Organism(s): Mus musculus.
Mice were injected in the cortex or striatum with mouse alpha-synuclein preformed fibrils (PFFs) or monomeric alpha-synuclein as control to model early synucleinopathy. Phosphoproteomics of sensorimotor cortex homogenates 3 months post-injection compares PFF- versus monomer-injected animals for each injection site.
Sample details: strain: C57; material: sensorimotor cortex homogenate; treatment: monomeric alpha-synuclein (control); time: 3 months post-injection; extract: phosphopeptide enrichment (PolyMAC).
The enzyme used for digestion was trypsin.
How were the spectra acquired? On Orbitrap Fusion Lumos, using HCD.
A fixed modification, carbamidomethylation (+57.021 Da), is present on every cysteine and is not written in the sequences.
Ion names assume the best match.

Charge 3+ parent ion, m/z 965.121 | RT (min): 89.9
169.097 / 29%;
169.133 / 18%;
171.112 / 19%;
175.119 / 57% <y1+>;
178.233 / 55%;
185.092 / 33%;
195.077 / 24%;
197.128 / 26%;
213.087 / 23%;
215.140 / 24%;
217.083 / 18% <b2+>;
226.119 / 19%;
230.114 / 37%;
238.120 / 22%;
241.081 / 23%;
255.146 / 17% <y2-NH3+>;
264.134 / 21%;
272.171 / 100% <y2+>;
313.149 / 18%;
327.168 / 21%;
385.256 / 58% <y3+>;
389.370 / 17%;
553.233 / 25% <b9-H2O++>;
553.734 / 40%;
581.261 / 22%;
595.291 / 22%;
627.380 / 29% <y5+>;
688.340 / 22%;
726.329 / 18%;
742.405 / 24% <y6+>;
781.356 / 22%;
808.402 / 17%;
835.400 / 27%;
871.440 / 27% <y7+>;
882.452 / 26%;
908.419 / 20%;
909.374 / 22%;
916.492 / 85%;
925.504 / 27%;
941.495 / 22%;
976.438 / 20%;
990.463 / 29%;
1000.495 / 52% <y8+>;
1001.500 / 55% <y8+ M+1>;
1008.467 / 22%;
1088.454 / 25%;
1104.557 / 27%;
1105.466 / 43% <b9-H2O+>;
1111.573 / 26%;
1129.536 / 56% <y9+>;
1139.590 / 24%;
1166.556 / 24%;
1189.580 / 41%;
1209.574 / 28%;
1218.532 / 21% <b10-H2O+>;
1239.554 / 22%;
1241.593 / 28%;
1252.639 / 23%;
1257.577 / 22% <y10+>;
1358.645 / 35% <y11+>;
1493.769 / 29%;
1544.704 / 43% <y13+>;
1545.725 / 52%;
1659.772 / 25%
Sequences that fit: {"ESRT[Phospho]PEELTILGETQEEEDEILPR": "moderate, 80%", "ES[Phospho]RTPEELTILGETQEEEDEILPR": "very weak, 20%"}
Source protein: H(+)/Cl(-) exchange transporter 6 (Clcn6, O35454); Neutral mass: 2892.341 Da